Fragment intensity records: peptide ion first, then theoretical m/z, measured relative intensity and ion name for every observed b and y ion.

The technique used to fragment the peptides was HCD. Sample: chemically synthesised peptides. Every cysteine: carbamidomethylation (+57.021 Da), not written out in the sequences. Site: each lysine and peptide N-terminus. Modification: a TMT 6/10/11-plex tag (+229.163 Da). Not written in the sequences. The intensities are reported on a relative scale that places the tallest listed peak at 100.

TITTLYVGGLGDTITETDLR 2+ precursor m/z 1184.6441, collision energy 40
175.119; 31% = y1 / 288.203; 100% = y2 / 331.218; 49% = b1 / 403.230; 3% = y3 / 444.302; 27% = b2 / 504.278; 6% = y4 /
545.350; 27% = b3 / 633.320; 3% = y5 / 646.397; 38% = b4 / 734.368; 4% = y6 / 759.481; 35% = b5 / 847.452; 3% = y7 /
922.545; 24% = b6 / 948.500; 27% = y8 / 1021.613; 8% = b7 / 1063.527; 2% = y9 / 1078.635; 3% = b8 / 1120.548; 4% = y10 /
1135.656; 5% = b9 / 1233.632; 2% = y11 / 1248.740; 1% = b10 / 1290.654; 3% = y12 / 1347.675; 12% = y13 / 1446.743; 7% = y14 /
1609.807; 7% = y15 / 1722.891; 3% = y16 / 1823.938; 2% = y17 / 1924.986; 3% = y18

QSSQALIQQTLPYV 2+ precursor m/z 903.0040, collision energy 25
281.150; 6% = y2 / 378.202; 100% = y3 / 491.286; 7% = y4 / 731.389; 7% = b5 / 844.473; 24% = b6 / 957.557; 43% = b7 /
1085.615; 14% = b8 / 1213.674; 9% = b9 / 1314.721; 11% = b10 / 1427.806; 61% = b11

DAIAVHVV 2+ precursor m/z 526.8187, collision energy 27
217.155; 3% = y2 / 354.214; 7% = y3 / 418.745; 100% = b6^2+ / 468.279; 41% = b7^2+ / 529.318; 1% = b3 / 600.355; 5% = b4 /
699.424; 19% = b5 / 836.483; 1% = b6

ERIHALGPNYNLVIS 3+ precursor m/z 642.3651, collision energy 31
219.134; 13% = y2 / 475.293; 3% = b6^2+ / 503.803; 5% = b7^2+ / 609.351; 33% = b9^2+ / 690.883; 24% = b10^2+ / 747.904; 100% = b11^2+ /
804.446; 57% = b12^2+ / 853.981; 21% = b13^2+ / 949.578; 1% = b6

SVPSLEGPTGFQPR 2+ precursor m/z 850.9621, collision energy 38
175.119; 4% = y1 / 272.172; 14% = y2 / 317.202; 100% = b1 / 400.230; 3% = y3 / 416.271; 54% = b2 / 513.323; 1% = b3 /
547.299; 2% = y4 / 600.355; 11% = b4 / 604.320; 4% = y5 / 643.330; 1% = y12^2+ / 705.368; 2% = y6 / 713.440; 9% = b5 /
802.421; 6% = y7 / 842.482; 16% = b6 / 859.442; 39% = y8 / 899.504; 8% = b7 / 988.485; 8% = y9 / 1101.569; 4% = y10 /
1154.625; 2% = b10 / 1188.601; 6% = y11 / 1285.654; 57% = y12 / 1301.694; 1% = b11 / 1384.722; 5% = y13 / 1429.752; 1% = b12

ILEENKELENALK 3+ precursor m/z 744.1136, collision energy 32
343.254; 100% = b1 / 376.276; 100% = y1 / 489.360; 50% = y2 / 657.887; 100% = b7^2+ / 674.440; 50% = y4 / 714.424; 100% = b4 /
758.959; 50% = y9^2+ / 778.950; 100% = b9^2+ / 823.480; 50% = y10^2+ / 835.972; 50% = b10^2+ / 871.490; 50% = b11^2+ / 944.543; 100% = y12^2+

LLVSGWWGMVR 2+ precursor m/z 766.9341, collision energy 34
175.119; 59% = y1 / 343.254; 100% = b1 / 456.338; 78% = b2 / 462.249; 8% = y4 / 555.407; 56% = b3 / 642.439; 18% = b4 /
648.329; 12% = y5 / 699.460; 23% = b5 / 834.408; 9% = y6 / 885.540; 42% = b6 / 891.429; 29% = y7 / 978.461; 69% = y8 /
1071.619; 11% = b7 / 1077.530; 57% = y9 / 1128.640; 27% = b8 / 1190.614; 89% = y10 / 1259.681; 17% = b9 / 1358.749; 22% = b10

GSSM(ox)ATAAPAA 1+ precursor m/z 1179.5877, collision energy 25
258.145; 1% = y3 / 374.224; 2% = b2 / 461.256; 2% = b3 / 608.291; 3% = b4 / 679.328; 6% = b5 / 780.376; 12% = b6 /
851.413; 27% = b7 / 922.450; 100% = b8 / 1019.503; 1% = b9 / 1090.540; 7% = b10

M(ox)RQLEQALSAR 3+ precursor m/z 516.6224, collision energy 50
175.119; 100% = y1 / 246.156; 13% = y2 / 267.157; 2% = b2^2+ / 333.188; 26% = y3 / 377.206; 2% = b1 / 446.272; 22% = y4 /
516.279; 6% = b6^2+ / 517.309; 27% = y5 / 533.307; 4% = b2 / 586.331; 7% = y10^2+ / 645.368; 24% = y6 / 774.410; 20% = y7 /
887.495; 13% = y8 / 1015.553; 7% = y9

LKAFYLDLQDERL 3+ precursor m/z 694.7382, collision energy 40
132.102; 3% = y1 / 288.203; 21% = y2 / 343.254; 20% = b1 / 350.760; 19% = b2^2+ / 386.278; 31% = b3^2+ / 417.246; 89% = y3 /
459.812; 47% = b4^2+ / 532.273; 4% = y4 / 541.344; 35% = b5^2+ / 597.886; 13% = b6^2+ / 655.400; 100% = b7^2+ / 660.331; 22% = y5 /
700.512; 6% = b2 / 711.942; 8% = b8^2+ / 771.549; 4% = b3 / 773.415; 34% = y6 / 775.971; 3% = b9^2+ / 833.484; 9% = b10^2+ /
870.480; 6% = y12^2+ / 888.442; 11% = y7 / 898.006; 2% = b11^2+ / 918.618; 5% = b4 / 1001.526; 7% = y8 / 1081.681; 3% = b5 /
1164.589; 5% = y9 / 1309.792; 4% = b7 / 1311.658; 4% = y10 / 1382.695; 4% = y11